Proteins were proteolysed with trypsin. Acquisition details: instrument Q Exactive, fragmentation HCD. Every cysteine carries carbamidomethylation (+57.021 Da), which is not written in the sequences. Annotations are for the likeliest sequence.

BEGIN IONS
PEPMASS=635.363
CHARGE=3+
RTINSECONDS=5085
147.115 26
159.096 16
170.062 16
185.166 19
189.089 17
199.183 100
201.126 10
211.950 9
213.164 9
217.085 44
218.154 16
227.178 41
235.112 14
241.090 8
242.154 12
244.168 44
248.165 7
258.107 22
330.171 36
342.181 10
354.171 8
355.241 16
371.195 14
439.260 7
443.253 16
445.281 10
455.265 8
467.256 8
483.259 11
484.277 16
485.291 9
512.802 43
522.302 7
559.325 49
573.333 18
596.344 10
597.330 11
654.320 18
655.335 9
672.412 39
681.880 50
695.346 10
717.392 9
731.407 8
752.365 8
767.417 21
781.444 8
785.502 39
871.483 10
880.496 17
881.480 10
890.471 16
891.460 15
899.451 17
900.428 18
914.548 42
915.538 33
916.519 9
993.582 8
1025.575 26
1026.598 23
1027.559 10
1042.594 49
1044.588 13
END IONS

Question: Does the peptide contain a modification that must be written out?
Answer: None.

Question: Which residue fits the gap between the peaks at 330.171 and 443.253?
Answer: Difference 113.082, in line with leucine or isoleucine (L/I) (residue mass 113.084).

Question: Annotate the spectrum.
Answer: 147.12 (y1) | 654.32 (y6) | 767.42 (y7) | 880.50 (y8) | 993.58 (y9) | 681.88 (y13^2+) | 731.41 (y14^2+) | 217.09 (b2) | 330.17 (b3) | 443.25 (b4) | 189.09 (a2) | 483.26 (PGSQL internal) | 596.34 (PGSQLI internal)

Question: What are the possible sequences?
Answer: SELLVPGSQLILGPHESK (very strong)

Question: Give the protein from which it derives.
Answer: Ribonucleases P/MRP protein subunit POP1 (POP1, Q99575), residues 577 to 594.

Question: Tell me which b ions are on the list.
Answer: b2, b3 and b4.

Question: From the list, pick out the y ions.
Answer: y1, y6, y7, y8, y9, y13 and y14.